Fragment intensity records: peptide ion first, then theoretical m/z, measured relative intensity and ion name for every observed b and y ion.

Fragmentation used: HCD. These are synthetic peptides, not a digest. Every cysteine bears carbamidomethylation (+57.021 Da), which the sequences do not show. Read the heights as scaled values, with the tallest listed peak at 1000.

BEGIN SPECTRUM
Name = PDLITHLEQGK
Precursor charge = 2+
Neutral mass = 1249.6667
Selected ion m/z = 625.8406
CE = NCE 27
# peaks
812.426 [1000] y7,
326.171 [801] b3,
519.801 [617] y9 2+,
213.087 [505] b2,
711.378 [381] y6,
925.510 [372] y8,
577.314 [276] y10 2+,
1038.594 [246] y9,
439.255 [222] b4,
574.320 [219] y5,
204.134 [196] y2,
461.235 [182] y4,
1153.621 [168] y10,
919.488 [147] b8,
1047.547 [144] b9,
677.362 [136] b6,
332.193 [132] y3,
790.446 [117] b7,
540.303 [98] b5,
406.717 [81] y7 2+,
1104.568 [60] b10,
147.113 [51] y1,
463.259 [46] y8 2+,
524.277 [43] b9 2+,
552.788 [27] b10 2+
END SPECTRUM

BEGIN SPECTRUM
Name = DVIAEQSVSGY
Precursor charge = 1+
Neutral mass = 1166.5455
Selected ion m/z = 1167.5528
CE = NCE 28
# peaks
528.266 [1000] b5,
399.224 [974] b4,
328.187 [957] b3,
743.357 [843] b7,
656.325 [506] b6,
215.103 [367] b2,
640.294 [263] y6,
326.135 [182] y3,
929.457 [169] b9,
842.425 [169] b8,
512.235 [118] y5,
769.336 [107] y7,
840.373 [59] y8,
425.203 [51] y4,
182.081 [48] y1,
986.479 [40] b10
END SPECTRUM

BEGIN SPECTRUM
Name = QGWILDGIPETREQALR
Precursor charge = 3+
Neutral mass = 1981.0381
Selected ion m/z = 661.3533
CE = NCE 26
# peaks
749.405 [1000] y13 2+,
692.863 [740] y12 2+,
635.349 [509] y11 2+,
805.947 [472] y14 2+,
550.296 [305] y9 2+,
372.167 [210] b3,
898.986 [179] y15 2+,
927.497 [82] y16 2+,
186.087 [71] b2,
485.251 [63] b4,
437.249 [63] y7 2+,
606.838 [38] y10 2+,
175.119 [25] y1,
598.335 [24] b5,
683.859 [22] b12 2+,
487.299 [9] y4,
616.341 [6] y5,
713.362 [6] b6
END SPECTRUM

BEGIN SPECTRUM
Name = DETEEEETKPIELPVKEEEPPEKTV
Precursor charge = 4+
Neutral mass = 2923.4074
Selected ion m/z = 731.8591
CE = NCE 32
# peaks
245.077 [1000] b2,
670.377 [407] y6,
219.134 [282] y2,
347.229 [177] y3,
346.124 [150] b3,
335.692 [140] y6 2+,
691.364 [105] y12 2+,
917.496 [92] y16 2+,
573.324 [87] y5,
894.120 [70] y23 3+,
817.423 [51] y21 3+,
593.304 [45] y10 2+,
747.906 [44] y13 2+,
1057.505 [42] y9,
118.086 [37] y1,
812.427 [34] y14 2+,
860.437 [32] y22 3+,
475.167 [26] b4,
612.000 [23] y16 3+,
731.395 [22] y19 3+,
799.420 [21] y7,
774.409 [18] y20 3+,
928.462 [18] y8,
1032.067 [16] y18 2+,
981.543 [14] y17 2+,
868.969 [13] y15 2+,
604.210 [13] b5,
476.271 [12] y4,
1096.589 [11] y19 2+,
733.252 [9] b6,
654.698 [9] y17 3+,
688.381 [8] y18 3+,
461.245 [7] y12 3+,
642.838 [7] y11 2+,
862.295 [6] b7,
287.166 [6] y5 2+
END SPECTRUM

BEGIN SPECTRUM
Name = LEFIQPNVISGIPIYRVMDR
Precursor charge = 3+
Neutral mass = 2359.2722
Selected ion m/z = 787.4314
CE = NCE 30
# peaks
865.475 [1000] y15 2+,
243.134 [239] b2,
929.504 [196] y16 2+,
390.202 [190] b3,
1059.580 [131] y18 2+,
986.046 [99] y17 2+,
175.119 [85] y1,
710.392 [78] y12 2+,
653.850 [58] y11 2+,
816.948 [39] y14 2+,
503.286 [31] b4,
525.282 [25] y8 2+,
759.927 [24] y13 2+,
631.345 [16] b5,
610.334 [13] y10 2+,
1049.556 [12] y8,
1124.101 [6] y19 2+,
1306.694 [4] y11,
290.146 [3] y2
END SPECTRUM

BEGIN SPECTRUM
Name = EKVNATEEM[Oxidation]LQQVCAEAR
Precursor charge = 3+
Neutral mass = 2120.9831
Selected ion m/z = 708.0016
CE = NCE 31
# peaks
606.266 [1000] y5,
833.393 [987] y7,
705.335 [688] y6,
961.452 [389] y8,
175.119 [297] y1,
901.426 [245] b8,
246.156 [219] y2,
446.236 [211] y4,
874.403 [202] b15 2+,
1074.536 [95] y9,
1048.462 [94] b9,
375.199 [88] y3,
258.145 [86] b2,
709.335 [83] b12 2+,
451.217 [77] b8 2+,
772.384 [73] b7,
524.734 [68] b9 2+,
303.637 [68] y5 2+
END SPECTRUM

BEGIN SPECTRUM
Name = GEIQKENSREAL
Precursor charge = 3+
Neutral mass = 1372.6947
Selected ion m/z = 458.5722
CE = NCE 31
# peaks
946.495 [1000] y8,
818.400 [984] y7,
187.071 [638] b2,
689.358 [592] y6,
473.751 [571] y8 2+,
132.102 [378] y1,
575.315 [340] y5,
594.323 [295] y10 2+,
537.781 [184] y9 2+,
1074.554 [134] y9,
203.139 [80] y2
END SPECTRUM

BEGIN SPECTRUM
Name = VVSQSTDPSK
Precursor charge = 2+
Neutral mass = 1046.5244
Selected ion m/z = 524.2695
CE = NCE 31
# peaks
849.395 [1000] y8,
331.198 [560] y3,
634.304 [302] y6,
199.144 [289] b2,
147.113 [72] y1,
948.463 [58] y9,
762.363 [47] y7,
446.225 [44] y4,
234.145 [38] y2
END SPECTRUM

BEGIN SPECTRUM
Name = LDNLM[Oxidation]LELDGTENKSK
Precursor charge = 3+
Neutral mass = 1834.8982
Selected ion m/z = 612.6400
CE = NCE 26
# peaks
804.401 [1000] y14 2+,
861.914 [895] y15 2+,
690.837 [564] y12 2+,
229.118 [429] b2,
747.379 [398] y13 2+,
878.421 [276] y8,
617.320 [275] y11 2+,
343.161 [264] b3,
763.394 [250] y7,
382.201 [190] y7 2+,
603.281 [171] b5,
991.505 [160] y9,
845.404 [154] b15 2+,
845.407 [154] b7,
496.256 [125] y9 2+,
560.778 [104] y10 2+,
147.113 [95] y1,
234.145 [85] y2,
456.245 [82] b4,
605.325 [79] y5,
439.714 [78] y8 2+,
716.365 [48] b6,
1120.548 [43] y10,
476.283 [37] y4
END SPECTRUM

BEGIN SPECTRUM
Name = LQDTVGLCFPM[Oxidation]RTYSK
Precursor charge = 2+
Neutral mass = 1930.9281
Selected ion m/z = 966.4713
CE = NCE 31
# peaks
242.150 [1000] b2,
1375.650 [643] y11,
898.445 [623] y7,
357.177 [538] b3,
1205.544 [450] y9,
458.225 [389] b4,
234.145 [289] y2,
1045.514 [257] y8,
788.387 [215] y13 2+,
654.357 [157] y5,
1690.793 [148] y14,
147.113 [146] y1,
1474.718 [142] y12,
688.328 [140] y11 2+,
1318.628 [136] y10,
397.208 [129] y3,
498.256 [124] y4,
614.314 [100] b6,
845.900 [95] y14 2+,
557.293 [92] b5,
909.929 [84] y15 2+,
1575.766 [77] y13,
727.398 [74] b7,
737.863 [66] y12 2+,
887.429 [48] b8,
801.392 [35] y6,
768.371 [27] b13 2+
END SPECTRUM

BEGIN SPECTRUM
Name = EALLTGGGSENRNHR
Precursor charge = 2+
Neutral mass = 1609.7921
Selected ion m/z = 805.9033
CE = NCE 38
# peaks
201.087 [1000] b2,
175.119 [697] y1,
314.171 [571] b3,
1184.552 [189] y11,
741.382 [161] y14 2+,
592.779 [158] y11 2+,
1436.688 [147] b14,
705.863 [131] y13 2+,
426.221 [128] y3,
696.365 [126] y5,
1083.504 [118] y10
END SPECTRUM

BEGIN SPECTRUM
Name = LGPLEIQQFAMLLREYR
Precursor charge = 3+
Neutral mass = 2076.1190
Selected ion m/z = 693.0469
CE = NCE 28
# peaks
848.946 [1000] y13 2+,
784.424 [819] y12 2+,
727.882 [623] y11 2+,
905.488 [349] y14 2+,
982.525 [291] y16 2+,
954.014 [235] y15 2+,
663.853 [184] y10 2+,
268.166 [132] b3,
338.182 [119] y2,
510.292 [100] b5,
599.824 [65] y9 2+,
171.113 [52] b2,
381.250 [39] b4,
623.376 [34] b6,
526.289 [23] y8 2+,
870.479 [17] b15 2+,
490.771 [15] y7 2+,
175.119 [14] y1,
751.435 [4] b7,
467.225 [3] y3
END SPECTRUM

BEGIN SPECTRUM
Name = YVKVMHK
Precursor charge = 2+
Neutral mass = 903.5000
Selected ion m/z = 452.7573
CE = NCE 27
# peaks
642.376 [1000] y5,
263.139 [991] b2,
321.691 [224] y5 2+,
741.444 [61] y6,
147.113 [24] y1,
514.281 [12] y4,
371.226 [5] y6 2+
END SPECTRUM